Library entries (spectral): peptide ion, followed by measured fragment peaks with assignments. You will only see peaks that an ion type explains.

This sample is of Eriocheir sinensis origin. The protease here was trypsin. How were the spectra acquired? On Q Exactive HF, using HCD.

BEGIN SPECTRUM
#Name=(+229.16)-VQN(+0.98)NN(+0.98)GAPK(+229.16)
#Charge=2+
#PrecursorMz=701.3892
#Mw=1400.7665
#Product m/z,intensity,Ion
230.170,1000,cleaved tag
301.243,312,a1
329.238,344,b1
376.275,229,y1
429.301,73,a2
457.297,218,b2
473.328,715,y2
572.324,352,b3
601.386,799,y4
668.352,544,b4-H2O
686.366,127,b4
692.387,72,precursor-H2O 2+
692.882,135,precursor-NH3 2+
716.413,155,y5
801.391,569,b5
830.458,163,y6
929.453,171,b7
1073.541,77,y8
END SPECTRUM
Match confidence: 0.99

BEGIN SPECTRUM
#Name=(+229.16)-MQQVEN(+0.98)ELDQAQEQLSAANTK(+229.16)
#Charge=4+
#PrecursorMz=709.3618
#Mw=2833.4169
#Product m/z,intensity,Ion
101.071,281,imm Q
102.055,250,imm E
200.103,119,int. QA
217.082,127,int. EN(+0.98)-CO
229.118,95,int. VE
230.170,254,cleaved tag
240.098,156,int. QE-H2O
244.093,168,int. DQ
245.077,232,int. EN(+0.98)
258.108,168,int. QE
315.129,78,int. DQA
357.176,109,int. QVE
361.210,232,b1
376.276,415,y1
386.167,102,int. QEQ
477.323,387,y2
489.269,407,b2
573.359,85,y3-H2O
574.338,127,y3-NH3
589.333,148,a3
591.366,627,y3
617.328,1000,b3
645.375,107,y4-NH3
662.403,412,y4
688.403,80,a4
716.396,582,b4
733.440,256,y5
803.446,138,y6-NH3
820.472,428,y6
845.439,473,b5
933.557,153,y7
960.465,150,b6
1061.615,80,y8
1089.508,305,b7
END SPECTRUM
Match confidence: 0.99

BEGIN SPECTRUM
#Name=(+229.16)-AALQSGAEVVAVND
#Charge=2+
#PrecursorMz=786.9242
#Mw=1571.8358
#Product m/z,intensity,Ion
102.055,132,imm E
143.118,124,int. VA-CO
171.113,197,int. VA
199.144,55,int. VV
201.087,146,int. AE
214.118,118,int. VN
229.118,43,int. EV
230.170,63,cleaved tag
231.061,216,y2-NH3
248.088,406,y2
258.108,86,int. GAE
285.157,51,int. AVN
301.207,44,b1
345.140,140,int. SGAE
347.155,78,y3
372.244,94,b2
485.329,174,b3
613.386,417,b4
700.418,145,b5
757.440,236,b6
828.477,275,b7
929.522,54,a8
957.519,1000,b8
1056.588,470,b9
1155.656,189,b10
1226.692,122,b11
END SPECTRUM
Match confidence: 0.99